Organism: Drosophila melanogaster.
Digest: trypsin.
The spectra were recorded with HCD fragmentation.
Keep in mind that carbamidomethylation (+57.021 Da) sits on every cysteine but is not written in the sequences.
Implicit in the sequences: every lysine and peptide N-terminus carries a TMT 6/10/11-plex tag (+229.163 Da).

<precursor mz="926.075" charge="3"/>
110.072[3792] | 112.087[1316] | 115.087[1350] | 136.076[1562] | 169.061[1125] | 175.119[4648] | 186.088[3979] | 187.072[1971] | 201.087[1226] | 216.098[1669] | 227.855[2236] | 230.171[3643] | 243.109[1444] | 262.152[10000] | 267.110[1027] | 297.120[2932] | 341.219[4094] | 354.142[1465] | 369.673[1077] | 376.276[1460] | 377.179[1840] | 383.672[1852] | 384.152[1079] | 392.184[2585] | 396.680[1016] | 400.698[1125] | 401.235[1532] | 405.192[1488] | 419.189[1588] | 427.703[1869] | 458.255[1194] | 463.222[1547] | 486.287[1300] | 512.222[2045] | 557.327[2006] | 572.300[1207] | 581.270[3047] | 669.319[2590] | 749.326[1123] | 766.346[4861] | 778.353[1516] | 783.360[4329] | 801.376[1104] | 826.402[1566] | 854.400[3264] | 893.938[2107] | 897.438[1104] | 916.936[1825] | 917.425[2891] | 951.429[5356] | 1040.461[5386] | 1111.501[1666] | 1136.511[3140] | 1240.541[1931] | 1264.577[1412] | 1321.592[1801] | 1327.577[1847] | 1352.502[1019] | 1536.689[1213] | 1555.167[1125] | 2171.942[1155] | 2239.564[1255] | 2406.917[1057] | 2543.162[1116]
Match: GGGGNN[Ammonia-loss]NAADAESQGQGQGQGQGFDSR [likely]; alternatively GGGGNNN[Ammonia-loss]AADAESQGQGQGQGQGFDSR [long shot]
Measured neutral mass: 2775.203 Da
Labelled peaks for the first candidate:
* 175.119 = y1 +R
* 262.152 = y2 +S
* 377.179 = y3 +D
* 581.270 = y5 +GF
* 766.346 = y7 +GQ
* 951.429 = y9 +GQ
* 1136.511 = y11 +GQ
* 1264.577 = y12 +Q
* 1321.592 = y13 +G
* 1536.689 = y15 +SQ
* 401.235 = b3 +GGG
* 458.255 = b4 +G
* 572.300 = b5 +N
* 669.319 = b6 +N[Ammonia-loss]
* 783.360 = b7 +N
* 854.400 = b8 +A
* 1040.461 = b10 +AD
* 1111.501 = b11 +A
* 1240.541 = b12 +E
* 1327.577 = b13 +S
* 749.326 = y7-NH3
* 826.402 = a8
* 186.088 = internal NA
* 187.072 = internal AD
* 201.087 = internal AE
* 216.098 = internal SQ
* 243.109 = internal GQG
* 354.142 = internal N[Ammonia-loss]NAA
* 112.087 = immonium R-NH3
* 230.171 = cleaved tag